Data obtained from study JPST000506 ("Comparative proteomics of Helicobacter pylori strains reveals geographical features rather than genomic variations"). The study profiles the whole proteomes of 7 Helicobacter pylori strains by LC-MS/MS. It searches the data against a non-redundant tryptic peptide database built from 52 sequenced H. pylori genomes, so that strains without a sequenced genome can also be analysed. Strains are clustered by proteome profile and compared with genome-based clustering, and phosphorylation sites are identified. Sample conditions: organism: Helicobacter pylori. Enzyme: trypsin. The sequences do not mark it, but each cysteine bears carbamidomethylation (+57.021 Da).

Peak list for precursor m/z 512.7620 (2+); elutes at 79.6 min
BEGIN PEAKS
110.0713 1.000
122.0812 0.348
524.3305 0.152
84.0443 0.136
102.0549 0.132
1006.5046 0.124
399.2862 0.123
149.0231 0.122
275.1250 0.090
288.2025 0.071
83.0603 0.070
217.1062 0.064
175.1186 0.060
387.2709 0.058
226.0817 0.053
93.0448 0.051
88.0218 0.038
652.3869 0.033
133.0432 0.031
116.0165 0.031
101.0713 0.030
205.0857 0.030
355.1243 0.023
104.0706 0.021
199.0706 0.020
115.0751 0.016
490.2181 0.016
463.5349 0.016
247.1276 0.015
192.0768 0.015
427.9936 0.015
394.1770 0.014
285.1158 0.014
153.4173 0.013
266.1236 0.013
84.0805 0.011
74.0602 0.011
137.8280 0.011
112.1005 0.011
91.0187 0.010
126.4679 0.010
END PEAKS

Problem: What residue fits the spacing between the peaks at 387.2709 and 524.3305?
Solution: The gap equals 137.0596 and corresponds to histidine (H), which has a residue mass of 137.0589.

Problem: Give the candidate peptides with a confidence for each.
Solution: ENEQHVLR, 99%

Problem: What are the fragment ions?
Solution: 84.0443 (E-H2O immonium), 101.0713 (Q immonium), 102.0549 (a1), 110.0713 (H immonium), 175.1186 (y1), 226.0817 (b2-H2O), 266.1236 (QH internal), 288.2025 (y2), 355.1243 (b3-H2O), 387.2709 (y3), 524.3305 (y4), 652.3869 (y5)

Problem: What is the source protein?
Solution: Ribosome maturation factor RimP (rimP, O25687, Helicobacter pylori), residues 28 to 35.

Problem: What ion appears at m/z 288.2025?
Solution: At m/z 288.2025 the ion is y2, which denotes the last 2 residues (LR), charge 1+.

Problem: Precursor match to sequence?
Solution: A theoretical m/z of 512.7622 puts the error at -0.3 ppm.

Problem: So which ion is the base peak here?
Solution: m/z 110.0713, ion H immonium, the immonium ion of histidine.